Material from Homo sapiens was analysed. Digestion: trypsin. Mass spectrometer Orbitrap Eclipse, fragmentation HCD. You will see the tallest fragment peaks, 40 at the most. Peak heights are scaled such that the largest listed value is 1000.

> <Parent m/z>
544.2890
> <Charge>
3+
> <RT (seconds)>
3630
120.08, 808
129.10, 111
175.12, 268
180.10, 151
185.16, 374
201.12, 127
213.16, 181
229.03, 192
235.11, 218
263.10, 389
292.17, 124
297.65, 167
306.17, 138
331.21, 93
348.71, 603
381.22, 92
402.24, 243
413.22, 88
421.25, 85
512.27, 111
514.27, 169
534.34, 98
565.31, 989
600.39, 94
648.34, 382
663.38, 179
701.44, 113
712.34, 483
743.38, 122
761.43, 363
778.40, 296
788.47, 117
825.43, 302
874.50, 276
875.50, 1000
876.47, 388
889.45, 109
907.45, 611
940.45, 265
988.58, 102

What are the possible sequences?
RKDNPIEDELVFR
ID confidence: 99%
Next best: none

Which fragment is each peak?
- y1, 175.12
- y3, 421.25
- y4, 534.34
- y5, 663.38
- y6, 778.40
- y7, 907.45
- b4, 514.27
- b5(2+), 306.17
- y7-H2O, 889.45
- b5-NH3(2+), 297.65
- immonium F, 120.08

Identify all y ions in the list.
y1, y3, y4, y5, y6 and y7.

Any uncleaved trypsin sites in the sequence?
Missed cleavages: 2; C-terminal to R1 and K2.

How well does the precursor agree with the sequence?
Error -1.4 ppm vs. calculated m/z 544.2898.

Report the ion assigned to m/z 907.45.
Peak at m/z 907.45, assigned y7: the last 7 residues (EDELVFR), charge 1+.